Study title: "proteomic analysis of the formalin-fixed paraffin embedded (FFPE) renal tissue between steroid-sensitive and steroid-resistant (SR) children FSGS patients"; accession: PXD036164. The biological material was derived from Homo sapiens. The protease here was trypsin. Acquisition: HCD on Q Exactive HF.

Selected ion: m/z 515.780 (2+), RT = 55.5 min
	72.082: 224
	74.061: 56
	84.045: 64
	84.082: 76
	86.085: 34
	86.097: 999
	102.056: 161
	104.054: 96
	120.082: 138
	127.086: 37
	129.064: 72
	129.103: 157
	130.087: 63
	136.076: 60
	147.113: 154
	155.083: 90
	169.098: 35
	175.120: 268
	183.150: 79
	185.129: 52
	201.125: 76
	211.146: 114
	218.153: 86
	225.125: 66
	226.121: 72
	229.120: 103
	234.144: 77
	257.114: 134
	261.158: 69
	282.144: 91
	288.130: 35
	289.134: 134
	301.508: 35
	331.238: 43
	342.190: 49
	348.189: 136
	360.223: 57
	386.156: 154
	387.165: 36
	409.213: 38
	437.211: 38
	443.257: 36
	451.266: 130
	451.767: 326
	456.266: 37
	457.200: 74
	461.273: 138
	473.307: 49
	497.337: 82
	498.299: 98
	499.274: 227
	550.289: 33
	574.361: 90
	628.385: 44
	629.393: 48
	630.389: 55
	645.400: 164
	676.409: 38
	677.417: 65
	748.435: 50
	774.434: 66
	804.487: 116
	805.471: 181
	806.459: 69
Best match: [+27.9949]-DLEALLNSK, 85%
Share of listed intensity explained: 42% | Protein match: Prelamin-A/C (LMNA, P02545) | Protein positions: 136-144 | Protein's organism: Homo sapiens | Order not shown by the fragments: D1-L2
Assignments:
imm(E-H2O) 84.045
imm(K-NH3) 84.082
imm(L/I) 86.097
imm(E) 102.056
y1-H2O 129.103
y1-NH3 130.087
y1 147.113
a2 229.120
y2 234.144
b2 257.114
y3 348.189
b3 386.156
y4-H2O 443.257
b4 457.200
y4 461.273
y5 574.361
y6 645.400
y7 774.434